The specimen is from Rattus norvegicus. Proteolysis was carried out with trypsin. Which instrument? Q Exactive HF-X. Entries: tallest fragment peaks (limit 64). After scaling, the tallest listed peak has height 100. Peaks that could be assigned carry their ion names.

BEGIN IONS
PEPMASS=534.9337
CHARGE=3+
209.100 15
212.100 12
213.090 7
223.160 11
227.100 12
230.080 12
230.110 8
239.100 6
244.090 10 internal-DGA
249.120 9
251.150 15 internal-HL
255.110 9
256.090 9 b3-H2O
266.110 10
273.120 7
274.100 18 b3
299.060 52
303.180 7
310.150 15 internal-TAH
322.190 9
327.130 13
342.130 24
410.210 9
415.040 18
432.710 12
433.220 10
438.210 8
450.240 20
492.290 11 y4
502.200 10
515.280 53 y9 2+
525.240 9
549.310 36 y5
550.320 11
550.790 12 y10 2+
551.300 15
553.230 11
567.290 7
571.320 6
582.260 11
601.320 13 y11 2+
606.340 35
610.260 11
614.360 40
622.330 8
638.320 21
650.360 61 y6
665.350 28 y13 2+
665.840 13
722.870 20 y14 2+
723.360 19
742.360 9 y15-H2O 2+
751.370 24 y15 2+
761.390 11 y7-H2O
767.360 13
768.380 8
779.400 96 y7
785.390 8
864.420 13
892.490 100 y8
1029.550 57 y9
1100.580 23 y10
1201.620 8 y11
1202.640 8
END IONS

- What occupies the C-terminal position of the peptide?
  The residue is arginine (R).

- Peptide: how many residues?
  Its length is 16 residues.

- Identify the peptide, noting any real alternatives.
  TGDGATAHLETGGFIR
Probability correct: 0.99

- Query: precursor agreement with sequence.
  Error in ppm: -0.3 (calculated m/z 534.9339).

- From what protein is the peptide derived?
  Choline dehydrogenase, mitochondrial (Chdh, Q6UPE0), residues 378 to 393; the same sequence is also encoded elsewhere (other genes: 1).

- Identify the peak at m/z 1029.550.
  Peak m/z 1029.550 -> y9: the last 9 residues (HLETGGFIR), charge 1+.

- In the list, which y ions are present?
  y4, y5, y6, y7, y8, y9, y10, y11, y13, y14 and y15.